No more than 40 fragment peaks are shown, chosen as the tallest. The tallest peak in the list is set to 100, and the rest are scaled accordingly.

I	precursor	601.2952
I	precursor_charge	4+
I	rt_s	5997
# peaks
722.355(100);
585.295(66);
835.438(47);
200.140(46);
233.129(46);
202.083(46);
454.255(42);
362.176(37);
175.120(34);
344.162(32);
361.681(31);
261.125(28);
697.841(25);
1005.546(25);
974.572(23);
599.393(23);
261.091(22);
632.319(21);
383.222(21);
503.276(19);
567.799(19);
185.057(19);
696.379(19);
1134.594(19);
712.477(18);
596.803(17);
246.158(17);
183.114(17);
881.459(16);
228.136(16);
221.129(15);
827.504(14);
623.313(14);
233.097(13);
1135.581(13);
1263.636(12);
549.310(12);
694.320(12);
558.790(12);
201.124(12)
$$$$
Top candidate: SNPYTFQGLMEEGLIHMAHAR (prob. 99%)
Modified residues: none; Monoisotopic mass: 2401.1307 Da; Error: +8.7 ppm; Bond coverage: 11 of 20; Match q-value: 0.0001; Source protein: Phospho-2-dehydro-3-deoxyheptonate aldolase (aroA, Q1Q3V0); Protein positions: 135-155; Organism: Kuenenia stuttgartiensis
Fragment assignments: 175.120 y1, 246.158 y2, 454.255 y4, 585.295 y5, 722.355 y6, 361.681 y6²⁺, 835.438 y7, 1005.546 y9, 503.276 y9²⁺, 1134.594 y10, 567.799 y10²⁺, 1263.636 y11, 632.319 y11²⁺, 697.841 y12²⁺, 202.083 b2, 558.790 y10-H2O²⁺, 623.313 y11-H2O²⁺, 185.057 b2-NH3, 233.097 int. ME-CO, 233.129 int. PY-CO, 261.091 int. ME, 261.125 int. PY, 344.162 int. PYT-H2O, 362.176 int. PYT, 694.320 int. PYTFQG

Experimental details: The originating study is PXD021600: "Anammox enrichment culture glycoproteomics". Species in the dataset: Candidatus Kuenenia stuttgartensis and Candidatus Brocadia sapporoensis. The sample: material: enrichment culture biomass. The proteins underwent trypsin digestion. Recorded with HCD fragmentation (instrument: Q Exactive).